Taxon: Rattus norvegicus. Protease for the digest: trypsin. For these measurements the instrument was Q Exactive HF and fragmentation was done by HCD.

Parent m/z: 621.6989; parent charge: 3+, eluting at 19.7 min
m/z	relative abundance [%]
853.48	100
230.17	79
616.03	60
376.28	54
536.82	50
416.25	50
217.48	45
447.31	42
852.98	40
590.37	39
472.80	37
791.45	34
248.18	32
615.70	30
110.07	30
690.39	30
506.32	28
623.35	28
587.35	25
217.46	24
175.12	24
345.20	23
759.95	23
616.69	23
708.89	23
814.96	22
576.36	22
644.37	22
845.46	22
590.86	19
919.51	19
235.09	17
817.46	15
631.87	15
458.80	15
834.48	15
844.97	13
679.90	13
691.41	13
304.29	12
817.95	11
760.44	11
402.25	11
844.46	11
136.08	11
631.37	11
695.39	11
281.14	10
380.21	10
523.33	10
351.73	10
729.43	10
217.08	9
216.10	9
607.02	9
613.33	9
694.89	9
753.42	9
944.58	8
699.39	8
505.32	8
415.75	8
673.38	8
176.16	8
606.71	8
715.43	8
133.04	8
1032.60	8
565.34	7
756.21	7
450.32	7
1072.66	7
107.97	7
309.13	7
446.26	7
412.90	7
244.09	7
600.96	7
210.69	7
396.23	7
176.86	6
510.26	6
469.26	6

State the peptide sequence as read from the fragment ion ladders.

Precursor (3+) at m/z 621.6989: neutral mass 1862.075 Da.

With water plus a proton (19.018) as the starting point, the y ladder from the C-terminus reads:
y1 376.28: +357.26 = K(+229.16)
y2 447.31: +71.03 = A
y3 576.36: +129.05 = E
y4 690.39: +114.03 = N
y5 791.45: +101.06 = T
y6 919.51: +128.06 = Q
y7 1032.60: +113.09 = L/I
Intact peptide (MH+) less the final y ion: 830.48 = a gap, left open

For the b series, read from the N-terminus and start from a proton (1.007):
b1 345.20: +344.19 = D with the terminal +229.16
b ion 944.58: +599.38 = a gap, left open

Joining the ladders at b 345.20 and y 1032.60: 486.29 = maybe E + K(+229.16); order not shown

Result: [TMT6plex]-D<gap 486.29>LQTNEAK[TMT6plex], incomplete where a mass is shown. I and L are not distinguished.

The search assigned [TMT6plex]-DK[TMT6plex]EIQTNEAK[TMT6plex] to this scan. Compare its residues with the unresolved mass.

486.29 Da is K[TMT6plex]E, whose residues add up to 486.300.
Whole peptide: calculated 1862.072 Da, measured 1862.075.

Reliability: 99%
Labelled peaks: whole tag at 230.17 | b1 at 345.20 | b2²⁺ at 351.73 | y1 at 376.28 | y5²⁺ at 396.23 | b3²⁺ at 416.25 | y2 at 447.31 | b4²⁺ at 472.80 | b5²⁺ at 536.82 | y3 at 576.36 | b6²⁺ at 587.35 | parent-H2O³⁺ at 615.70 | parent-NH3³⁺ at 616.03 | b7²⁺ at 644.37 | y4-NH3 at 673.38 | y4 at 690.39 | b8²⁺ at 708.89 | y9²⁺ at 759.95 | y5 at 791.45 | y6 at 919.51 | b4 at 944.58 | y7 at 1032.60